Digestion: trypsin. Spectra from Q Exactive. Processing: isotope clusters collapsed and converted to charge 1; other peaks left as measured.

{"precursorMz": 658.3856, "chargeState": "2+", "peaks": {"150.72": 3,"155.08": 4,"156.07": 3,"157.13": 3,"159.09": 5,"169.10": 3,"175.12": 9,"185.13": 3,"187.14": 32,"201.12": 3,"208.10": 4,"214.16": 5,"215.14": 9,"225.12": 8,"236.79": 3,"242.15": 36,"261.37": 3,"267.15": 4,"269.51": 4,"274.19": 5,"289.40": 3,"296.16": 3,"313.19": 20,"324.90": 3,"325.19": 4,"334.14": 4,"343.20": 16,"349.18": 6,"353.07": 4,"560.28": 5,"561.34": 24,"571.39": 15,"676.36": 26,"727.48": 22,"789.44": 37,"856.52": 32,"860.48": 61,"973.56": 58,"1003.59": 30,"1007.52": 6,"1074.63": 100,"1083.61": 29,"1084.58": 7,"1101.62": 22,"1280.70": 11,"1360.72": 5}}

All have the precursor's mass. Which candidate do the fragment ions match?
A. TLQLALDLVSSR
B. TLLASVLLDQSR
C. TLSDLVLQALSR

(A)
The b and y ions that match come to 10 for A, 3 for B and 3 for C.

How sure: very high, 99%
Explained peaks: {"int(LA-CO)": 157.13, "y(1)": 175.12, "int(LA)": 185.13, "a(2)": 187.14, "int(LQ-CO)": 214.16, "b(2)": 215.14, "int(LQ)": 242.15, "int(QLA)": 313.19, "b(3)-H2O": 325.19, "b(3)": 343.20, "y(3)": 349.18, "y(5)": 561.34, "y(6)": 676.36, "y(7)": 789.44, "y(8)": 860.48, "y(9)": 973.56, "y(10)-H2O": 1083.61, "y(10)-NH3": 1084.58, "y(10)": 1101.62}